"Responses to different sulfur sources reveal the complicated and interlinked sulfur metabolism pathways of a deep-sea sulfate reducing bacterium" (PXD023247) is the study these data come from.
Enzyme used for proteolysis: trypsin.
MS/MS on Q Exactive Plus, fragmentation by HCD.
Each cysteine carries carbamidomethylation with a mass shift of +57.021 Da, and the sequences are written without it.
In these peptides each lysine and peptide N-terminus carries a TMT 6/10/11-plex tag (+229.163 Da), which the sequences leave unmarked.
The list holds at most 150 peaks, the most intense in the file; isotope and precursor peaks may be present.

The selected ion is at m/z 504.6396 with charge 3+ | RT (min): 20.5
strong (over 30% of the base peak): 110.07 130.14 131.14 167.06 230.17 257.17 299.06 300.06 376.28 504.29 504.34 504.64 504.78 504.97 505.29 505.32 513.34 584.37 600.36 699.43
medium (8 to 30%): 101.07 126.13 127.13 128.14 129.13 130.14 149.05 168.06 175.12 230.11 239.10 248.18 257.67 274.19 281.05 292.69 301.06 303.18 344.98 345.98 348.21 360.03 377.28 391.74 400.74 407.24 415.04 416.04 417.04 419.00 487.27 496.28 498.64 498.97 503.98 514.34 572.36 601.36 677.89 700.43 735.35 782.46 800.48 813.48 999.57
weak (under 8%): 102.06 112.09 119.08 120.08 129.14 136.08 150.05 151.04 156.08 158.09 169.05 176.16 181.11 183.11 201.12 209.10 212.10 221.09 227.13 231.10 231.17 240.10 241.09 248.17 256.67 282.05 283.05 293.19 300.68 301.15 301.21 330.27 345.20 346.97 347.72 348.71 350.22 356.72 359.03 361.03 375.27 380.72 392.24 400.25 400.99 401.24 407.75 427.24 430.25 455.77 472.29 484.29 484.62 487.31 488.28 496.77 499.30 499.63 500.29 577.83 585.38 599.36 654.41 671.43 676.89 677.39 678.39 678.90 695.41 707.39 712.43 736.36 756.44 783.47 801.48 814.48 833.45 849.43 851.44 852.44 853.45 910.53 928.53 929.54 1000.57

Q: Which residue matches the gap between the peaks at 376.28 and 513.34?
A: The gap is 137.06, which matches histidine (H), residue mass 137.06.

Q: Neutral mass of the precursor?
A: The neutral mass is 1510.897 Da, from (m/z − 1.00728) × 3.

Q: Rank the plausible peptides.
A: AEGLVTQAHK
Reliability: 0.99
Other contenders: none close

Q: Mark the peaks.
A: 504.64 precursor 3+; 600.36 b4; 376.28 y1; 504.97 precursor 3+ 13C; 257.17 y2 2+; 513.34 y2; 130.14 tag reporter; 699.43 b5; 584.37 y3; 230.17 intact tag; 110.07 H immonium; 131.14 tag reporter; 129.13 tag reporter; 130.14 tag reporter; 292.69 y3 2+; 126.13 tag reporter; 487.27 b3; 407.24 y5 2+; 128.14 tag reporter; 101.07 Q immonium; 127.13 tag reporter; 230.11 internal TQ; 601.36 b4 13C; 800.48 b6; 348.21 y4-NH3 2+; 498.97 precursor-NH3 3+; 257.67 y2 2+ 13C; 514.34 y2 13C; 700.43 b5 13C; 377.28 y1 13C; 498.64 precursor-H2O 3+; 572.36 a4; 813.48 y5; 999.57 b8; 782.46 b6-H2O; 585.38 y3 13C; 928.53 b7; 712.43 y4; 499.30 precursor-NH3 3+ 13C; 695.41 y4-NH3; 183.11 internal VT-H2O; 407.75 y5 2+ 13C; 212.10 internal TQ-H2O; 293.19 y3 2+ 13C; 801.48 b6 13C; 430.25 b2; 356.72 y4 2+; 929.54 b7 13C; 209.10 internal AH; 671.43 a5; 301.21 b1; 1000.57 b8 13C; 201.12 internal VT; 301.15 internal TQA; 231.17 intact tag 13C; 181.11 internal AH-CO; 783.47 b6-H2O 13C; 488.28 b3 13C; 102.06 E immonium; 348.71 y4-NH3 2+ 13C; 129.14 tag reporter; 814.48 y5 13C; 499.63 precursor-NH3 3+ 13C2; 910.53 b7-H2O

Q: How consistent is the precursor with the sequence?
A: Against the calculated m/z of 504.6364, the error is +6.4 ppm.